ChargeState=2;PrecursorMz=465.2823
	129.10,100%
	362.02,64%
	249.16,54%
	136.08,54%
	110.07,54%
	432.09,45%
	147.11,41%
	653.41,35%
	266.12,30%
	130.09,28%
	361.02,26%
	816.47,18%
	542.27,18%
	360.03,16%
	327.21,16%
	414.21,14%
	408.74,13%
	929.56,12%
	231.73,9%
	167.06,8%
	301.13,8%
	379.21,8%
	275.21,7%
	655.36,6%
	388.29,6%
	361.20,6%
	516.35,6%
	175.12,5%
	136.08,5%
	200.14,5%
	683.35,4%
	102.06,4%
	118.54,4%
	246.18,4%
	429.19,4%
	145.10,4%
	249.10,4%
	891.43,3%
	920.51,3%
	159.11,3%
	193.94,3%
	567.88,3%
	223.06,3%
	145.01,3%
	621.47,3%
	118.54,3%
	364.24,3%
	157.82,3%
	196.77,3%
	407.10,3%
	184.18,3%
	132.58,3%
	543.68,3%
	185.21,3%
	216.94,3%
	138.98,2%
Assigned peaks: Imm-H = 110.07 | y1-H2O = 129.10 | y1-NH3 = 130.09 | Imm-Y = 136.08 | y1 = 147.11 | a2 = 249.16 | int HQ = 266.12 | y2 = 275.21 | int YH = 301.13 | y5^2+ = 327.21 | int HQL = 379.21 | y3 = 388.29 | y6^2+ = 408.74 | b3 = 414.21 | int YHQ = 429.19 | y4 = 516.35 | b4 = 542.27 | y5 = 653.41 | b5 = 655.36 | y6 = 816.47 | p = 929.56
Possible peptides:
#1 IYHQLKK, probability 0.99
Precursor mass error: +0.7 ppm
Explained intensity: 66%
Cleavages seen: 6 of 6
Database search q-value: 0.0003
From protein: Valine--tRNA ligase (Vars1, Q9Z1Q9)
Residues: 426-432
Species: Mus musculus

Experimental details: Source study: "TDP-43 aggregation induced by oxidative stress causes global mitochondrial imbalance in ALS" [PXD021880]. Taxon: Mus musculus. Enzymatic digestion was performed using trypsin. What were the spectra measured on? Q Exactive HF. Fragments with a clear isotope pattern were recalculated as singly charged ions.